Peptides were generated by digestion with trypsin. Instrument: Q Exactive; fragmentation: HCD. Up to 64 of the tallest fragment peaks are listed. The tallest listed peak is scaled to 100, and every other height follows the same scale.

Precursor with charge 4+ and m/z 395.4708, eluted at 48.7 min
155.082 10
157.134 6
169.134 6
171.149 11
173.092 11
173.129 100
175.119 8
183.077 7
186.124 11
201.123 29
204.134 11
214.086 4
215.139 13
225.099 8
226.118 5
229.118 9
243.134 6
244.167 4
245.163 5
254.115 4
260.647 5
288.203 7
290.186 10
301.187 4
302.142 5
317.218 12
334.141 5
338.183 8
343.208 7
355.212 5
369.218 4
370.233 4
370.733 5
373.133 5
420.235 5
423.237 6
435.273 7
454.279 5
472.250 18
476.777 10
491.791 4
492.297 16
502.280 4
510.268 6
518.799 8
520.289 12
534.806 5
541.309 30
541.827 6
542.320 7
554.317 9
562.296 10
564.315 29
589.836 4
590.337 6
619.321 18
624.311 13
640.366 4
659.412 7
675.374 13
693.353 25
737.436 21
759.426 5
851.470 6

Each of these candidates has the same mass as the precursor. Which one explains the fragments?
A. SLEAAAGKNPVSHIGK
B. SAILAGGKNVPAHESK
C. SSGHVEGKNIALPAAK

The answer is A. The number of matched b and y ions is 11 for A, 1 for B and 0 for C.

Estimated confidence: firm
Peak annotations: y2 204.134 | y3 317.218 | y4 454.279 | y5 541.309 | y7 737.436 | y7++ 369.218 | y8 851.470 | y10++ 518.799 | y11++ 554.317 | y12++ 589.836 | b2 201.123 | y2-H2O 186.124 | a2 173.129 | internal-SHI 338.183